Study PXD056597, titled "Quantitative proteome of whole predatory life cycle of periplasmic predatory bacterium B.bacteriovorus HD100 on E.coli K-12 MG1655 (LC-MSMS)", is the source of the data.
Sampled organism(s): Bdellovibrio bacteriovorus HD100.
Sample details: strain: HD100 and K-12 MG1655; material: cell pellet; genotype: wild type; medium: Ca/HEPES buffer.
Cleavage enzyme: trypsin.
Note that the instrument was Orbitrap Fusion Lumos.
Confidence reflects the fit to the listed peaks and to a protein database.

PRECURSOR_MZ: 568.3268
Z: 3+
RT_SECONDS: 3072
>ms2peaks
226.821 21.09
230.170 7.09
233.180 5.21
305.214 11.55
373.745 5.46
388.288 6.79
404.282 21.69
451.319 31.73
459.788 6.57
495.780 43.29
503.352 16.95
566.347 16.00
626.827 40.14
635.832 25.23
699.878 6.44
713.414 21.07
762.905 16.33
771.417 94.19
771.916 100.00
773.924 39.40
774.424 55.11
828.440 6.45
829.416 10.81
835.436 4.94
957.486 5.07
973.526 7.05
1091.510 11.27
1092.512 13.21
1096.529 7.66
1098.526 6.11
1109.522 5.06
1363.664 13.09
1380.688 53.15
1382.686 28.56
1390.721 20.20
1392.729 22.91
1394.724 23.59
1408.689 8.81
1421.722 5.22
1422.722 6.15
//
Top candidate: [+304.2071]-VVSREDFDK[+304.2071] (prob. 99%)
Calculated mass: 1701.9547 Da
Precursor error: +2.3 ppm
Cleavages seen: 7 of 8
Protein: Cytochrome c oxidase subunit 2 (ctaC, Q6MR15)
Residues: 201-209
Protein's organism: Bdellovibrio bacteriovorus
Matched peaks: whole tag 305.214, b4++ 373.745, b1 404.282, y1 451.319, b6++ 495.780, b2 503.352, y2 566.347, b8++ 626.827, y3 713.414, y4 828.440, y5 957.486, b6-NH3 973.526